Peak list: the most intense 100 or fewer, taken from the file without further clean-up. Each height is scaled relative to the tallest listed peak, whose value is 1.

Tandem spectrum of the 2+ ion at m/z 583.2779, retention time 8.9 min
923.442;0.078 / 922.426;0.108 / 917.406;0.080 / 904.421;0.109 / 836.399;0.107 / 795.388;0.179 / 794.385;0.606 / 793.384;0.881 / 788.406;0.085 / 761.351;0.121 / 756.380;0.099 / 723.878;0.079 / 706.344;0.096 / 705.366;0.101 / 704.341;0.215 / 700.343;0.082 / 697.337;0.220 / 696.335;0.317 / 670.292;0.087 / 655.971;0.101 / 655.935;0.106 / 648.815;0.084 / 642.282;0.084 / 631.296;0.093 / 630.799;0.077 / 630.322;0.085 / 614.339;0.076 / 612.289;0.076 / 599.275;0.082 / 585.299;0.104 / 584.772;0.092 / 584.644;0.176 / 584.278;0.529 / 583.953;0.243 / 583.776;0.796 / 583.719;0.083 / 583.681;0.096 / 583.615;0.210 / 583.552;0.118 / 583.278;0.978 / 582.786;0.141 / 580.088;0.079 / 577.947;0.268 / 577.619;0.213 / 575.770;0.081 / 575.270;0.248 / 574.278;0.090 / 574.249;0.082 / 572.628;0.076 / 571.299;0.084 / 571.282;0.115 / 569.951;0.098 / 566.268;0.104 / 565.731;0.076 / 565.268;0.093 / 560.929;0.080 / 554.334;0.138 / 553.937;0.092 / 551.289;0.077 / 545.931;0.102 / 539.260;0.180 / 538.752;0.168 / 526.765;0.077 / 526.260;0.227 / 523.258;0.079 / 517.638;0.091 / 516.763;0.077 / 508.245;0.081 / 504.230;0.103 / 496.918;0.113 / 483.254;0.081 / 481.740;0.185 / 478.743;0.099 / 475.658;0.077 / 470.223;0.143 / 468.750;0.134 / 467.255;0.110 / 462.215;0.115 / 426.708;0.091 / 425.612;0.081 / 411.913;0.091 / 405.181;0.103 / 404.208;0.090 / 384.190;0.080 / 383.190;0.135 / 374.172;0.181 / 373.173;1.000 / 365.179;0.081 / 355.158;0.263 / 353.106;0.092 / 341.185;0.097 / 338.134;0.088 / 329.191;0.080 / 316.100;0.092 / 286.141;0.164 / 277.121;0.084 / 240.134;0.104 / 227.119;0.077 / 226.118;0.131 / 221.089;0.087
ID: DKEPPHGTVDA [confident, 99%]
PTMs: none
Backbone bonds with an ion: 7 of 10
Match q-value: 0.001
Measured neutral mass: 1164.541 Da
Peptide ends: one end was not made by the enzyme
Order not shown by the fragments: D1-K2, T8-D10
Peak assignments: 373.173 is b3; 583.278 is prec++; 793.384 is y8; 794.385 is y8 M+1; 696.335 is y7; 355.158 is b3-H2O; 697.337 is y7 M+1; 704.341 is b6; 795.388 is y8 M+2; 538.752 is b10++; 286.141 is y3-H2O; 470.223 is b4; 226.118 is b2-H2O; 761.351 is b7; 462.215 is y5; 904.421 is y9-H2O; 922.426 is y9; 574.278 is prec-H2O++; 599.275 is y6; 516.763 is y10-H2O++

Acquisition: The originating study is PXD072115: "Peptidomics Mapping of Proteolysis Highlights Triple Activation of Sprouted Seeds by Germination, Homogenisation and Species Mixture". These spectra were measured on timsTOF Pro.